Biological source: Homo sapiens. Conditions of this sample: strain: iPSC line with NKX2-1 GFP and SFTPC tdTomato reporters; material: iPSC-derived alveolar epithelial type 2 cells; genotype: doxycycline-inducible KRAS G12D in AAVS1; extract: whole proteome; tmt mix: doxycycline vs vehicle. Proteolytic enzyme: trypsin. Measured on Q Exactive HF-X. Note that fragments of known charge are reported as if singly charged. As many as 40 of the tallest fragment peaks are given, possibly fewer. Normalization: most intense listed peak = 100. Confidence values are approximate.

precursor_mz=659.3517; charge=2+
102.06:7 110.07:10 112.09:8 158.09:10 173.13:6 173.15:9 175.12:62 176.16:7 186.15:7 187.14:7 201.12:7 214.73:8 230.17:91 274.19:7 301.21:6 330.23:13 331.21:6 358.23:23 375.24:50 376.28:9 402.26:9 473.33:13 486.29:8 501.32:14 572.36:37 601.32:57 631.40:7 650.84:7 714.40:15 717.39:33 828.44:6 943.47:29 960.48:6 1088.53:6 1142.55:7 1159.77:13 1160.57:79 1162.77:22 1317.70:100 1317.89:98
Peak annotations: 175.12 [y1]; 274.19 [y2]; 375.24 [y3]; 717.39 [y6]; 960.48 [y8]; 358.23 [b1]; 486.29 [b2]; 601.32 [b3]; 714.40 [b4]; 828.44 [b5]; 943.47 [b6]; 158.09 [y1-NH3]; 330.23 [a1]; 650.84 [precursor-NH3^2]; 1317.70 [precursor]; 112.09 [imm R-NH3]; 230.17 [whole tag]
Leading candidate: (+229.16)-QQDINDTVR (confidence 99%)
Modified residues: a TMT 6/10/11-plex tag on the N-terminus
Elemental formula: C51[13C]4H93N16[15N]O20
Calculated monoisotopic mass: 1316.6887 Da
Mass error: +0.1 ppm
Intensity explained: 57%
Cleavages seen: 8 of 8
Order not fixed by the main ion series: none